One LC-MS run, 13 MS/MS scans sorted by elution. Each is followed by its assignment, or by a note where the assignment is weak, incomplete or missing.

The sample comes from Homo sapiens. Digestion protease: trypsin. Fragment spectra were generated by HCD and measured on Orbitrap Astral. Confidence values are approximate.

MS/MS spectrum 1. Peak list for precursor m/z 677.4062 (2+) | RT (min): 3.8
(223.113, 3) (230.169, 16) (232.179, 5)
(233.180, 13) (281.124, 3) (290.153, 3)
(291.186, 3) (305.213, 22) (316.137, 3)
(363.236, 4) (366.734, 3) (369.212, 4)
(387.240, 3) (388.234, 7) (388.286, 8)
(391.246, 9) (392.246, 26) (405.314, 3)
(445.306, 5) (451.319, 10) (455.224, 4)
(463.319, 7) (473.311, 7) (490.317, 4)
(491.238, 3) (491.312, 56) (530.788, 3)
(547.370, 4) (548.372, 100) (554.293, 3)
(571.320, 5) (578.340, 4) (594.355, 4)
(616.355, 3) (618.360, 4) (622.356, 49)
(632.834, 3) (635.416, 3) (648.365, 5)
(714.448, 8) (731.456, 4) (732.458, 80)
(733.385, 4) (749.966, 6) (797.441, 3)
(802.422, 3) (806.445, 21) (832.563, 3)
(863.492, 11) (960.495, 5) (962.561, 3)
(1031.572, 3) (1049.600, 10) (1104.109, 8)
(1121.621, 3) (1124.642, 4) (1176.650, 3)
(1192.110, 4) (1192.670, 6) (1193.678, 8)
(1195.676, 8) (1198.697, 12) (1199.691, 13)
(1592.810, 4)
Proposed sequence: unidentified

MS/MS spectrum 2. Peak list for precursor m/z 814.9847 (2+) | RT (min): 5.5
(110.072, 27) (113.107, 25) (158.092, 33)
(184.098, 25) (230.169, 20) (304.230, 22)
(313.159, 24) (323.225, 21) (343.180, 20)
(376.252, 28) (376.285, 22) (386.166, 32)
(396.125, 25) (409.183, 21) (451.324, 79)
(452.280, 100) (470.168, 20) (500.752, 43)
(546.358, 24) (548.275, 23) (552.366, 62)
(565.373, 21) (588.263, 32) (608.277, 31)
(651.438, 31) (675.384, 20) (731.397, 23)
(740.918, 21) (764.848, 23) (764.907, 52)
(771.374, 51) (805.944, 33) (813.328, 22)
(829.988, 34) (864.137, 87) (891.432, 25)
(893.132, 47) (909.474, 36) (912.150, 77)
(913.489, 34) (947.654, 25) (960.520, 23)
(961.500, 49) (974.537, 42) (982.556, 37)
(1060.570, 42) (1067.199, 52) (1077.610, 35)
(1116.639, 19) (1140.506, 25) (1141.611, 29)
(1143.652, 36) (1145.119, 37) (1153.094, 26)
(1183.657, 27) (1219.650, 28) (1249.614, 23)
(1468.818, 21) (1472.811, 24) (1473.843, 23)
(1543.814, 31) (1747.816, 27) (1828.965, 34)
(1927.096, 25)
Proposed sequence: [+304.2071]-FINNNAVTK[+304.2071] (low, 60%)
Labelled peaks:
451.32	y1
452.28	b1
552.37	y2
565.37	b2
651.44	y3
960.52	b6-H2O
961.50	b6-NH3
1060.57	b7-NH3
1077.61	b7

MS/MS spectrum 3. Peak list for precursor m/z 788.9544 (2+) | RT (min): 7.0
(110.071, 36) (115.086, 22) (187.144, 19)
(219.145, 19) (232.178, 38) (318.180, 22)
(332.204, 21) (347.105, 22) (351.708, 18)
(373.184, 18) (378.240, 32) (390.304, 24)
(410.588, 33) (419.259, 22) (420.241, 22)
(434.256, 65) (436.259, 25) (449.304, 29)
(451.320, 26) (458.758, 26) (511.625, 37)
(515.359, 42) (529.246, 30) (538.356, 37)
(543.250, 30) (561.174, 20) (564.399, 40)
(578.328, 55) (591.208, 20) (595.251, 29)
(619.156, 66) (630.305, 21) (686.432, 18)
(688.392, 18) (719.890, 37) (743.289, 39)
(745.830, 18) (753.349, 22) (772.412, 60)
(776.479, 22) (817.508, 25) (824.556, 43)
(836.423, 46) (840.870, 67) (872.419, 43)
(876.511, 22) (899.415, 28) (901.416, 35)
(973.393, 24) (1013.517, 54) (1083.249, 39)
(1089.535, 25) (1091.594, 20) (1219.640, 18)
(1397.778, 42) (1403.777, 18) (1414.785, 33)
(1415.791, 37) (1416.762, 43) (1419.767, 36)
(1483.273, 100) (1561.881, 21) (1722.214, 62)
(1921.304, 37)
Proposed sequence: [+304.2071]-NC[+57.0215]SSFLIK[+304.2071] (low, 45%)
Labelled peaks:
419.26	b1
451.32	y1
564.40	y2
753.35	b4
824.56	y4
1013.52	b6

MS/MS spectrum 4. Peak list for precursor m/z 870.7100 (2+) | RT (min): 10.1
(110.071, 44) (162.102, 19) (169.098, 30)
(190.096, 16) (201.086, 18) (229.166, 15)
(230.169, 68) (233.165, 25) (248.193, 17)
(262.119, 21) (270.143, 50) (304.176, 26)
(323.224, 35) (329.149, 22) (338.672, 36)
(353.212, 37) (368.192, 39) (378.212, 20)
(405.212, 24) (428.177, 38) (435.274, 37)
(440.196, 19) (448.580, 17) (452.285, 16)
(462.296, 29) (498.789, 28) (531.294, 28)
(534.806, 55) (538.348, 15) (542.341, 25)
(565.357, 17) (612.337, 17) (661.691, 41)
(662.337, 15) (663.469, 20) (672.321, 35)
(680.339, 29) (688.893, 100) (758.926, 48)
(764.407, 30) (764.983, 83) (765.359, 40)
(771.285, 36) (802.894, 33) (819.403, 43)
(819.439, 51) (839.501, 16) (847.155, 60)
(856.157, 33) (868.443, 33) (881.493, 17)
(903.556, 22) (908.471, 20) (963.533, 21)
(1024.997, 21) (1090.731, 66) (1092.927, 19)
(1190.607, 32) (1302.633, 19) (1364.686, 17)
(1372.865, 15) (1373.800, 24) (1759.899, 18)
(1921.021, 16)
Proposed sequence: no reliable match

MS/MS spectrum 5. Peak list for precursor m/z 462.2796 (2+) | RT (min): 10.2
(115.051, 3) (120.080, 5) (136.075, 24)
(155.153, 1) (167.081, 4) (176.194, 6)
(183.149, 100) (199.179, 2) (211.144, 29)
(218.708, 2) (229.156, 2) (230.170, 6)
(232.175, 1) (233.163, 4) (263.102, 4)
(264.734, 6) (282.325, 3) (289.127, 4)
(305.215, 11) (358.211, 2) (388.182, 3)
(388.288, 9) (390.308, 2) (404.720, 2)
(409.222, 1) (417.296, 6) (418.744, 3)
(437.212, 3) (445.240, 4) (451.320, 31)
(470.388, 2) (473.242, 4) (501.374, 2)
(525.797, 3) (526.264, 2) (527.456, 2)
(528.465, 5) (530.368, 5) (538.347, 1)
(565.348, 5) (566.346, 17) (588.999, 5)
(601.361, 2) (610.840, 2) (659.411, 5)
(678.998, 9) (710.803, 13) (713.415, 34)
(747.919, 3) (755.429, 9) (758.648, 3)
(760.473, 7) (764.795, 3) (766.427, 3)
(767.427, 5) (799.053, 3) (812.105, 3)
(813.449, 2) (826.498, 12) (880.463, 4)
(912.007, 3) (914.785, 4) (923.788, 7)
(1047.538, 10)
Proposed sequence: no reliable match

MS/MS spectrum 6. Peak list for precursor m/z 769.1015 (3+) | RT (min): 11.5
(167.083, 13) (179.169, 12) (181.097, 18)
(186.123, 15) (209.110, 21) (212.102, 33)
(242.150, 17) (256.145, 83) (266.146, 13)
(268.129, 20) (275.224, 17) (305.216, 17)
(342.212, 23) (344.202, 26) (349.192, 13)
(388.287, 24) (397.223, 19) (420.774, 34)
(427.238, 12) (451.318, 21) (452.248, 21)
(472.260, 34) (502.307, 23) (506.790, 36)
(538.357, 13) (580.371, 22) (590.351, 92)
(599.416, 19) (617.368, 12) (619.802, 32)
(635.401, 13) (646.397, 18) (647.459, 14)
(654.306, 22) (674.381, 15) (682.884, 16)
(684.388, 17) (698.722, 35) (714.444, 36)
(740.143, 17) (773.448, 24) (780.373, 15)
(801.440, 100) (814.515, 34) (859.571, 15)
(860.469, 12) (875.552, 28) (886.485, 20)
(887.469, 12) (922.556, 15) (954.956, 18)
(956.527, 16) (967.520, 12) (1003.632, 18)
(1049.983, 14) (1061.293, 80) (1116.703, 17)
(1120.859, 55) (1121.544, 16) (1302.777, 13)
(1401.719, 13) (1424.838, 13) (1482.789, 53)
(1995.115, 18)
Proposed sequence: no confident match

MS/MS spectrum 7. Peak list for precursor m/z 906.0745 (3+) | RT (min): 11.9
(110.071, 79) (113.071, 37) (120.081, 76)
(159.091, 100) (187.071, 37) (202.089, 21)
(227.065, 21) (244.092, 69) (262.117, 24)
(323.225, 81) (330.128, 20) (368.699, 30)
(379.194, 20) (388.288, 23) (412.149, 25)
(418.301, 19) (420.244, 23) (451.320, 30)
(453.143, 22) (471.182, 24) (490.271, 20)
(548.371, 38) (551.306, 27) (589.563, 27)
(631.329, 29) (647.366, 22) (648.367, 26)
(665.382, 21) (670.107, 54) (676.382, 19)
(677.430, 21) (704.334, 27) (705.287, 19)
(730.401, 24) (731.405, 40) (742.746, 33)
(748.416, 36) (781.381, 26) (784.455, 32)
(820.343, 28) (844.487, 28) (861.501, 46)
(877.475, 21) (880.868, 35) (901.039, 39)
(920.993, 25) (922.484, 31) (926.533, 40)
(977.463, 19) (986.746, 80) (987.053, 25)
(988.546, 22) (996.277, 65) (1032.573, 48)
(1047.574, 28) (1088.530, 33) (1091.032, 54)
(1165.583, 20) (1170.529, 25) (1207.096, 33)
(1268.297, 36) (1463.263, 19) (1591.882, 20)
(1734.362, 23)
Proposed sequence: unknown

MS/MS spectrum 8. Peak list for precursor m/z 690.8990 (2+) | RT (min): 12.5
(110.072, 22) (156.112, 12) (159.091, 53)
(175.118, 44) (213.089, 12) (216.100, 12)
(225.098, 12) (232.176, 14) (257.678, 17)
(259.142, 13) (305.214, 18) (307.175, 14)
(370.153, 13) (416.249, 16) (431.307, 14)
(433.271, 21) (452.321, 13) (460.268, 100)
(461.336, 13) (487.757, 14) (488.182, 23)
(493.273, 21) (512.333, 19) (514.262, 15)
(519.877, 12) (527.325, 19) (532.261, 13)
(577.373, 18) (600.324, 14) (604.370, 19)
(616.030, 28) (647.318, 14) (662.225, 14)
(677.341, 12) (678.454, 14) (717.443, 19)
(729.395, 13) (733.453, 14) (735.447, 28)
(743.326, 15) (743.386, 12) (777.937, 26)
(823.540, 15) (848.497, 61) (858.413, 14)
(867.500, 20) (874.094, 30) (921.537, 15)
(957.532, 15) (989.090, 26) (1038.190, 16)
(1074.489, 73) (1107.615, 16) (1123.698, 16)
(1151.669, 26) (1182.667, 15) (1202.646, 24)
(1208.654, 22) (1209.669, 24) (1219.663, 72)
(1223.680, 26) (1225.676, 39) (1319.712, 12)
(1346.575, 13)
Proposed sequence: [+304.2071]-QFLIDWVR (very low, 30%)
Labelled peaks:
159.09	W immonium
175.12	y1
305.21	intact tag
433.27	b1
460.27	y3
921.54	b5
1107.62	b6

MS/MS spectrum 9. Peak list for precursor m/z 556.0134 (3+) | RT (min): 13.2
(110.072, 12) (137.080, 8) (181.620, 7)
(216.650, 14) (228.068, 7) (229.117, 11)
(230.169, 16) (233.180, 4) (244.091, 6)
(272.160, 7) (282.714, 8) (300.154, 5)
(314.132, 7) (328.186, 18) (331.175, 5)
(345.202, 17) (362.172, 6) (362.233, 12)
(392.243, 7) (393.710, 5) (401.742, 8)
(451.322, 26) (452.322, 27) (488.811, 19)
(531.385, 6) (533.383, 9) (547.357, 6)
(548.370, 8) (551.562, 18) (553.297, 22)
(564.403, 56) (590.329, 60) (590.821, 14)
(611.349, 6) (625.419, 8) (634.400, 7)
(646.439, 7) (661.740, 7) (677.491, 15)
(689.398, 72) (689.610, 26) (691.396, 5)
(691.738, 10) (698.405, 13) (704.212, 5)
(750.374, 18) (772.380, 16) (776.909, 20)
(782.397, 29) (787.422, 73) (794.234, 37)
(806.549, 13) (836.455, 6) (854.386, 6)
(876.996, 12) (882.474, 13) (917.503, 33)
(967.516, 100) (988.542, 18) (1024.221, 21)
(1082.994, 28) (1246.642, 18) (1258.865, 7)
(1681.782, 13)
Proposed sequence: unknown

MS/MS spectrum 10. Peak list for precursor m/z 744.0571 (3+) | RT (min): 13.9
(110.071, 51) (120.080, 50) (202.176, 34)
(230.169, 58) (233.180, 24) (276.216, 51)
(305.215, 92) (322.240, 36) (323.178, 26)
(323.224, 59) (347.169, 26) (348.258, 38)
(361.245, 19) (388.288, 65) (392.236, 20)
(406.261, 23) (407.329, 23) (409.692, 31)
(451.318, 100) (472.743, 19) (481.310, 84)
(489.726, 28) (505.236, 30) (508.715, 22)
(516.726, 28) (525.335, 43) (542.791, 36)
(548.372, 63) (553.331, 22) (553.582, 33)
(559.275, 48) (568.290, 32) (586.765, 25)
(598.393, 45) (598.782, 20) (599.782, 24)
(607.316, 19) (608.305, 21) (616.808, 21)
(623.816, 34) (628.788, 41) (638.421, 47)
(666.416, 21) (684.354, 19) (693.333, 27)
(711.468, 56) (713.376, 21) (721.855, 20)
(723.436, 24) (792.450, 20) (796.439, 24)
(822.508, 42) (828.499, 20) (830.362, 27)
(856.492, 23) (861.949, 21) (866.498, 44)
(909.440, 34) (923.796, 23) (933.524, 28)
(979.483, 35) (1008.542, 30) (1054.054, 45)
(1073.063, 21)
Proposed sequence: none found

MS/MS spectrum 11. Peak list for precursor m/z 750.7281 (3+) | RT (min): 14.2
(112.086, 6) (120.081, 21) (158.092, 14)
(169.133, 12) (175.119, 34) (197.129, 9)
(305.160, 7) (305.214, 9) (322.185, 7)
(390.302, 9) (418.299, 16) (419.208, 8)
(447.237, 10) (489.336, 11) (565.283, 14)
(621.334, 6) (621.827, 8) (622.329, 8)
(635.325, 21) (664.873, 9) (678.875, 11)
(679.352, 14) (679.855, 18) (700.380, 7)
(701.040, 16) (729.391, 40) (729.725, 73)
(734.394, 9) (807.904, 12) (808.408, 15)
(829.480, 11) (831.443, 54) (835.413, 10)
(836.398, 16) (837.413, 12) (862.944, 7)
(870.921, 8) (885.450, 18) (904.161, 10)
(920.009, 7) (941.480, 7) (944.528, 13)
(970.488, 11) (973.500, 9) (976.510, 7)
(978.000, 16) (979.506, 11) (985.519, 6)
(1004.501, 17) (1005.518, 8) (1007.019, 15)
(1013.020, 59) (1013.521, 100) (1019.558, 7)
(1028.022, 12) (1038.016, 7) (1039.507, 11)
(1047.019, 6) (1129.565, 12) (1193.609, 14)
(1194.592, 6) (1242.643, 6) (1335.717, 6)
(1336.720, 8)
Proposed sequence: no reliable match

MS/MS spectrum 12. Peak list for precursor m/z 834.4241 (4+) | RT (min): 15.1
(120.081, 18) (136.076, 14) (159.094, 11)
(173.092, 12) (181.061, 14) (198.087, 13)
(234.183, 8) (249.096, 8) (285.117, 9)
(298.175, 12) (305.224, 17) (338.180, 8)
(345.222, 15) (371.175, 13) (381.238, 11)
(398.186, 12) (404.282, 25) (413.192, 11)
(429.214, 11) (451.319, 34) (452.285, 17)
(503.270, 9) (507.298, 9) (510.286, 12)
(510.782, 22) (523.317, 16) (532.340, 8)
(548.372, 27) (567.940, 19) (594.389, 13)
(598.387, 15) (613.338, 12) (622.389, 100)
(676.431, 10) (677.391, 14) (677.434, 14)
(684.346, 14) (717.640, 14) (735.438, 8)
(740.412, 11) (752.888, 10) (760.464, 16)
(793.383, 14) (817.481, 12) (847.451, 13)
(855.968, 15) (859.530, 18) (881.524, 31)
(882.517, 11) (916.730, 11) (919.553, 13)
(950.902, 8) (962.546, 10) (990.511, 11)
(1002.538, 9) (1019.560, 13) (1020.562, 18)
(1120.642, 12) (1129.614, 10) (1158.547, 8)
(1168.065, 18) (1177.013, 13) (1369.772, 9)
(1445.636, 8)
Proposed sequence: not identified

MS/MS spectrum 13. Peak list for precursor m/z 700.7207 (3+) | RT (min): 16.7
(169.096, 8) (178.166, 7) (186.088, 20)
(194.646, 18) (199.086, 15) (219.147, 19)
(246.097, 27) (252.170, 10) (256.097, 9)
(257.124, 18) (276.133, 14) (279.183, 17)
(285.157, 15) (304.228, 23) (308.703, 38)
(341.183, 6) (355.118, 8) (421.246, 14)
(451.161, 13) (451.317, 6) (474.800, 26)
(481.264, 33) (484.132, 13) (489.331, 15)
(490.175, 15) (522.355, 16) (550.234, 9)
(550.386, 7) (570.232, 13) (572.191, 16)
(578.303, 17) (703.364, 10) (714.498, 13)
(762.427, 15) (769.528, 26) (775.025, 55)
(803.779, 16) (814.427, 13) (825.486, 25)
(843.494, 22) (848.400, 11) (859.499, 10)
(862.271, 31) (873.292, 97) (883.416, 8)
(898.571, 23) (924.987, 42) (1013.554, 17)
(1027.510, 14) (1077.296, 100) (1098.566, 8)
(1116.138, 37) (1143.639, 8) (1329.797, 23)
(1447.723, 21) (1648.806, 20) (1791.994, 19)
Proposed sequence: [+42.0106]-MNYVGQLAGQVFVTVK[+304.2071] (low, 45%)
Labelled peaks:
451.16	b3
451.32	y1
550.23	b4
550.39	y2
825.49	y13 2+
848.40	b7